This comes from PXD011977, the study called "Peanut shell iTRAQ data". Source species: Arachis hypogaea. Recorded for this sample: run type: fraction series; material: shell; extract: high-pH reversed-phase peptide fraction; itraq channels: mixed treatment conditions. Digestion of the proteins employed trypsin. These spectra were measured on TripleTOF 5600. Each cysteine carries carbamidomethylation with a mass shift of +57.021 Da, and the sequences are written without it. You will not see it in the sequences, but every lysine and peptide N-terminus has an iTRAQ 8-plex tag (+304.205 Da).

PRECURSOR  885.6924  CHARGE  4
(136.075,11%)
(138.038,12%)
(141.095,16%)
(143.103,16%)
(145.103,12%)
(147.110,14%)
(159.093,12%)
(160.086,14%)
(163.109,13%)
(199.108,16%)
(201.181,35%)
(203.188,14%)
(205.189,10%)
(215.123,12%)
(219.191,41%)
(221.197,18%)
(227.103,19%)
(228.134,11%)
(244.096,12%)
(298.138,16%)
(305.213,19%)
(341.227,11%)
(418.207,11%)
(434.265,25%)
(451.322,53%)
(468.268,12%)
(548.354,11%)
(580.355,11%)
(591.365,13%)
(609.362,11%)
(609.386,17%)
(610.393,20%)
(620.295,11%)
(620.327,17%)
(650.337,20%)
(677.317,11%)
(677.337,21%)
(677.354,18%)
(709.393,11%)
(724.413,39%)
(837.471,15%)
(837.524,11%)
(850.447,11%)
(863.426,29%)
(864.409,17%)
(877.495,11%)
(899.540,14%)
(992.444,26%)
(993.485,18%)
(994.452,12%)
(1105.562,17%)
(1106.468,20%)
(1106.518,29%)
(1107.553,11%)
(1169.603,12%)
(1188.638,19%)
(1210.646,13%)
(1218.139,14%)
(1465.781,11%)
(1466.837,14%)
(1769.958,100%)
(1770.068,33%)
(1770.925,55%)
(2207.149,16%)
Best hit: EGEGWENPEAGDEVQVHYTGTLLDGTK
Match confidence: very likely, 90%
Next best: none
Modified residues: only the fixed ones; Elemental formula: C140[13C]14H235N39[15N]2O54; Calculated monoisotopic mass: 3538.7313 Da; Precursor error: +2.6 ppm; Intensity explained: 25%; Bonds covered: 8 of 26; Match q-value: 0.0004; Measured neutral mass: 3538.740 Da
Explained peaks: immonium Y 136.075 | immonium W 159.093 | PEA internal 298.138 | intact tag 305.213 | y1 451.322 | y3-H2O 591.365 | y3 609.386 | b3 620.327 | b4 677.337 | y4 724.413 | b5 863.426 | b6 992.444 | b7 1106.518